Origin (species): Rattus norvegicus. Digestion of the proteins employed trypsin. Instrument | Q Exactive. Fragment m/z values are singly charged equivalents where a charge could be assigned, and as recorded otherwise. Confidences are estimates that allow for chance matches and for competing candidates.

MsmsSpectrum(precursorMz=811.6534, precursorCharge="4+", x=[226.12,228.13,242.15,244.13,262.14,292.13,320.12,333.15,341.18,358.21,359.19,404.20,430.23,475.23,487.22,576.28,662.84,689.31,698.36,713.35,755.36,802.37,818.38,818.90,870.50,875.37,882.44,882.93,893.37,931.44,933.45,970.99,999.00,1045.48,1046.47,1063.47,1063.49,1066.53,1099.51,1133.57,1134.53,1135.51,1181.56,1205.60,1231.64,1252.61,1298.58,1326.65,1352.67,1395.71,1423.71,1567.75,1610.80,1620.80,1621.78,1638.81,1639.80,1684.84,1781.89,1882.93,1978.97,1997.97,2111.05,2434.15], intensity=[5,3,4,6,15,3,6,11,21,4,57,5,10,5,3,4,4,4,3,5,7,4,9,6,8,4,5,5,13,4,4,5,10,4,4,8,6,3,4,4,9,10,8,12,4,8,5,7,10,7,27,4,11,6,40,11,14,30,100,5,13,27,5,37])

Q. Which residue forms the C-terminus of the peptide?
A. Lysine, K.

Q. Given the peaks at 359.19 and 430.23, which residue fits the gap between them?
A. Gap of 71.04 observed, consistent with residue mass 71.04 for alanine (A).

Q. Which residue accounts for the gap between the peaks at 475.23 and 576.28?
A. Peak-to-peak difference 101.05; matches threonine (T), residue mass 101.05.

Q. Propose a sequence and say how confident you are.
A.
- FGQAATMEGIGAIGGTPPAFNRPAPGAEFAPN[Deamidated]K (95%)

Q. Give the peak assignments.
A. 1781.89 y17, 359.19 y3, 1684.84 y16, 341.18 y3-18, 262.14 y2, 1639.80 b18-17, 893.37 b9, 1978.97 y20-18, 1205.60 b25(2+), 333.15 b3, 1638.81 b18-18, 999.00 y20(2+), 1352.67 y13-17, 430.23 y4, 1134.53 b12, 244.13 y2-18, 1063.49 b11, 404.20 b4, 882.44 y17-18(2+), 882.93 y17-17(2+), 226.12 APG internal, 475.23 b5, 1882.93 y18, 875.37 b9-18, 1045.48 b11-18, 933.45 y18-17(2+), 689.31 b7-18, 931.44 y9, 242.15 IGA internal, 1046.47 b11-17, 576.28 b6, 228.13 GIG internal

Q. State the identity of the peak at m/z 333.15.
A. The peak at m/z 333.15 is b3: the first 3 residues (FGQ), charge 1+.

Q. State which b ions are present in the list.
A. b3, b4, b5, b6, b9, b11, b12 and b25.

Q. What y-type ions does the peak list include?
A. y2, y3, y4, y9, y16, y17, y18 and y20.